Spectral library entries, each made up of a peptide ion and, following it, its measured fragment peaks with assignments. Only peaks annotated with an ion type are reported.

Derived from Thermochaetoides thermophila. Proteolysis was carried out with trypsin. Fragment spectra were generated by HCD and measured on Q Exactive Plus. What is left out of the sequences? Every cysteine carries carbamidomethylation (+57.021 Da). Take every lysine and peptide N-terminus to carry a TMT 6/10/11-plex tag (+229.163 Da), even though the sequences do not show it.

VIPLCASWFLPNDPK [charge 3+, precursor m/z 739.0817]
(120.080, 10) <immonium F>
(133.043, 5) <immonium C(cam)>
(159.091, 47) <immonium W>
(212.102, 4) <int PN>
(230.170, 6) <cleaved tag>
(237.167, 2) <y2^2+>
(246.123, 2) <int SW-CO>
(274.118, 3) <int SW>
(306.159, 2) <int WF-CO>
(327.128, 9) <int PND>
(329.238, 4) <b1>
(334.155, 2) <int WF>
(376.274, 8) <y1>
(391.714, 2) <y5-NH3^2+>
(400.228, 15) <y5^2+>
(442.321, 21) <b2>
(456.770, 3) <y6^2+>
(473.327, 100) <y2>
(588.354, 7) <y3>
(652.458, 19) <b4>
(702.398, 8) <y4>
(782.427, 2) <y5-NH3>
(799.450, 68) <y5>
(812.488, 8) <b5>
(883.526, 13) <b6>
(912.532, 8) <y6>
(942.563, 3) <a7>
(952.547, 38) <b7-H2O>
(970.557, 37) <b7>
(1059.605, 4) <y7>
(1128.642, 3) <a8>
(1138.624, 4) <b8-H2O>
(1156.636, 10) <b8>
(1275.717, 2) <a9>
(1303.704, 9) <b9>
(1416.785, 4) <b10>
Reliability: secure, 99%

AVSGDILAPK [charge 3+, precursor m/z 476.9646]
(230.170, 9) <cleaved tag>
(237.167, 24) <y2^2+>
(260.087, 1) <int SGD>
(272.686, 1) <y3^2+>
(301.206, 3) <b1>
(376.275, 26) <y1>
(400.275, 5) <b2>
(473.327, 83) <y2>
(487.307, 3) <b3>
(526.354, 1) <y3-H2O>
(544.327, 2) <b4>
(544.366, 15) <y3>
(657.450, 3) <y4>
(659.355, 100) <b5>
(744.445, 4) <a6>
(772.439, 58) <b6>
(885.523, 7) <b7>
(956.559, 2) <b8>
Reliability: secure, 99%